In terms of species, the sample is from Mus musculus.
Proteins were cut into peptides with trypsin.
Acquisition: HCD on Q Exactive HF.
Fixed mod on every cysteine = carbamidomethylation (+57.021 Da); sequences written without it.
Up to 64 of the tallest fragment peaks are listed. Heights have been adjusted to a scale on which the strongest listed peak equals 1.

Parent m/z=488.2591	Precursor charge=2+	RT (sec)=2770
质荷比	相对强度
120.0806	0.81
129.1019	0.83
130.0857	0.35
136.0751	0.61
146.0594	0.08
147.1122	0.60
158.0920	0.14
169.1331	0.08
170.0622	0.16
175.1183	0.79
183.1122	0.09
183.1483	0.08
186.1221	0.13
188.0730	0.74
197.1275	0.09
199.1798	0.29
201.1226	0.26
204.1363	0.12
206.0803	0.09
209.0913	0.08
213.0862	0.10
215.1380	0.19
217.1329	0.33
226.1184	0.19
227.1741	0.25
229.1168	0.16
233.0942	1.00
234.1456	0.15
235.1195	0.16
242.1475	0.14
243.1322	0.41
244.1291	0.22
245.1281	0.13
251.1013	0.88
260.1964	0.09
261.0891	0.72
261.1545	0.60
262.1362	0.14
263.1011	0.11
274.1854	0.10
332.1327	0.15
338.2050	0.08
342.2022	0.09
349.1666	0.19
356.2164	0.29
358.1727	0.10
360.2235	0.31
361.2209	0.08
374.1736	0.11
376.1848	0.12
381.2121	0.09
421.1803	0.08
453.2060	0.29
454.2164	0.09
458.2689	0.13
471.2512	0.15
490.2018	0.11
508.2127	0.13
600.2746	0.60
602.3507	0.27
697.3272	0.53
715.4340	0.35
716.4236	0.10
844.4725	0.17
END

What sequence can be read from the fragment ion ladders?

The 2+ precursor at m/z 488.2591 corresponds to a neutral mass of 974.504 Da.

Start at 19.018 (water plus a proton) and follow the y series from the C-terminus:
y1 147.1122: +128.0944 = K
y2 261.1545: +114.0423 = N
y3 360.2235: +99.0690 = V
y5 602.3507: +242.1272 = a gap (could be E + L/I, or K + N, in either order)
y6 715.4340: +113.0833 = L/I
y7 844.4725: +129.0385 = E
Final y -> MH+: 131.04 = M

From a start of one proton (1.007), the b ions read from the N-terminal end:
b2 261.0891: +260.0818 = a gap (could be E + M, in either order)
b3 374.1736: +113.0845 = L/I

So far the sequence reads MEL[242.1272 Da]VNK, with masses in place of the unread parts. L is written for L/I.

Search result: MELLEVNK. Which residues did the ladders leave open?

242.1272 Da is LE, whose residues add up to 242.127.
Peptide mass: 974.511 Da (calculated).

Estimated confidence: 99%
Fragment annotation: y1-H2O 129.1019 | y1-NH3 130.0857 | y1 147.1122 | a2 233.0942 | y2-NH3 244.1291 | b2 261.0891 | y2 261.1545 | int ELL-H2O 338.2050 | int LEV 342.2022 | int ELL 356.2164 | y3 360.2235 | b3 374.1736 | y4-H2O 471.2512 | y5 602.3507 | y6 715.4340 | y7 844.4725